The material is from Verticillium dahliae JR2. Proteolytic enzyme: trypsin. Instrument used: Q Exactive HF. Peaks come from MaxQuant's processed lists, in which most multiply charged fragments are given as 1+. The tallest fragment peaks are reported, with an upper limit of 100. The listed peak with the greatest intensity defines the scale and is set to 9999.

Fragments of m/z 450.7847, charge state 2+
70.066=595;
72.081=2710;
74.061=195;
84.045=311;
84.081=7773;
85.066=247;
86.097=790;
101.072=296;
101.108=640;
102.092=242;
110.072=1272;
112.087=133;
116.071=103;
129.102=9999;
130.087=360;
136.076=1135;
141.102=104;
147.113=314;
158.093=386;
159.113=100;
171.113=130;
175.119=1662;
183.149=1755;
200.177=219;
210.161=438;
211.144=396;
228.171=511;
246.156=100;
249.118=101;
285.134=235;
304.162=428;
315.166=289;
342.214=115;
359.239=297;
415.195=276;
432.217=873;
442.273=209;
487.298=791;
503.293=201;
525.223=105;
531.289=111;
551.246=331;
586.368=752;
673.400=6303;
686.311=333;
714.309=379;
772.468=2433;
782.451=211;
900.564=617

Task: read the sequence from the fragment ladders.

The precursor m/z of 450.7847 at charge 2+ translates to a neutral mass of 899.555 Da.

With water plus a proton (19.018) as the starting point, the y ladder from the C-terminus reads:
y1 175.119: +156.101 = R
y2 246.156: +71.037 = A
y3 359.239: +113.083 = L/I
y4 487.298: +128.059 = Q
y5 586.368: +99.070 = V
y6 673.400: +87.032 = S
y7 772.468: +99.068 = V
Last y ion to MH+: 128.09 = K

For the matched peptide, KVSVQLAR, the calculated mass is 899.555 Da. Telling L from I takes more than these masses.

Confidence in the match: very strong
Assignments: {"175.119": "y1", "246.156": "y2", "359.239": "y3", "487.298": "y4", "586.368": "y5", "673.400": "y6", "772.468": "y7", "228.171": "b2", "158.093": "y1-17", "342.214": "y3-17", "210.161": "b2-18", "211.144": "b2-17", "101.108": "a1", "200.177": "a2", "442.273": "precursor-17^2", "900.564": "precursor", "315.166": "internal-SVQ", "72.081": "imm. V", "84.045": "imm. Q-17", "84.081": "imm. K-17", "86.097": "imm. L/I", "101.072": "imm. Q", "112.087": "imm. R-17"}